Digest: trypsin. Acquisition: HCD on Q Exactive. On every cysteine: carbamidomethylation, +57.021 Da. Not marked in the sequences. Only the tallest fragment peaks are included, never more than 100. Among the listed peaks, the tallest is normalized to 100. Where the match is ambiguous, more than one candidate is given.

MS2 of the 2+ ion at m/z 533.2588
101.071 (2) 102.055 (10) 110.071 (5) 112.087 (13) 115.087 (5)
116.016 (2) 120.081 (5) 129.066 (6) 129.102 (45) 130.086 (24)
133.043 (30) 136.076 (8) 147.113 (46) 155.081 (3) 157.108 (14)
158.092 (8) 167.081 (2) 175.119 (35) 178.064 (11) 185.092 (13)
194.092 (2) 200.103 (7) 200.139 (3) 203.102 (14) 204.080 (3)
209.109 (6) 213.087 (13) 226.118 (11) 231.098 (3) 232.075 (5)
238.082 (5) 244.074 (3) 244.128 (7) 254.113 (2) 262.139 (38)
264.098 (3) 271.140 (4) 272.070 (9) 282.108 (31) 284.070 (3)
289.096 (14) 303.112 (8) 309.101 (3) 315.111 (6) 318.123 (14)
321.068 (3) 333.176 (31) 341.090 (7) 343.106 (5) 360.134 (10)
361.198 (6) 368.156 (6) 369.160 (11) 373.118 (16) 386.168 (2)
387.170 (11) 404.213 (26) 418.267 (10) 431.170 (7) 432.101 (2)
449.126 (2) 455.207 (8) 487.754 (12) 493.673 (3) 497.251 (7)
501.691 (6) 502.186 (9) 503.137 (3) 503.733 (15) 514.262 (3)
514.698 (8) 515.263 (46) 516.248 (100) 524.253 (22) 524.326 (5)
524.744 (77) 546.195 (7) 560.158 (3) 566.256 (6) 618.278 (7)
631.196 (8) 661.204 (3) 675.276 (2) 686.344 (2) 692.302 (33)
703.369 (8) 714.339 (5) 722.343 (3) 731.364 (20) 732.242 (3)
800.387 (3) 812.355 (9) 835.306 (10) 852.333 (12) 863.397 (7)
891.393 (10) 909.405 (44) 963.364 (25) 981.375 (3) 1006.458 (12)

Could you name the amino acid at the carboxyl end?
R, arginine.

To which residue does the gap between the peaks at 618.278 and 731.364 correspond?
Gap: 113.086 | Match: leucine or isoleucine (L/I) | Residue mass: 113.084

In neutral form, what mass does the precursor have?
1064.503 Da, where the mass equals 2 times (m/z − 1.00728).

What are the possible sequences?
RPGCFLCR
Estimated probability: 99%

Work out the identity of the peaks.
m/z 112.087: imm. R-NH3
m/z 120.081: imm. F
m/z 133.043: imm. C(cam)
m/z 157.108: y1-H2O
m/z 158.092: y1-NH3
m/z 175.119: y1
m/z 315.111: internal PGC
m/z 318.123: y2-NH3
m/z 455.207: y7²⁺
m/z 524.253: precursor-H2O²⁺
m/z 524.744: precursor-NH3²⁺
m/z 618.278: b5
m/z 703.369: a6
m/z 714.339: b6-NH3
m/z 731.364: b6
m/z 812.355: y6
m/z 863.397: a7
m/z 891.393: b7
m/z 909.405: y7

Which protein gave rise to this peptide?
Peroxiredoxin-like 2A (PRXL2A, Q9BRX8), residues 82 to 89.

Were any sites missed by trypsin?
No site was missed.

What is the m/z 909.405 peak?
At m/z 909.405 the ion is y7, which denotes the last 7 residues (PGCFLCR), charge 1+.

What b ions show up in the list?
b5, b6 and b7.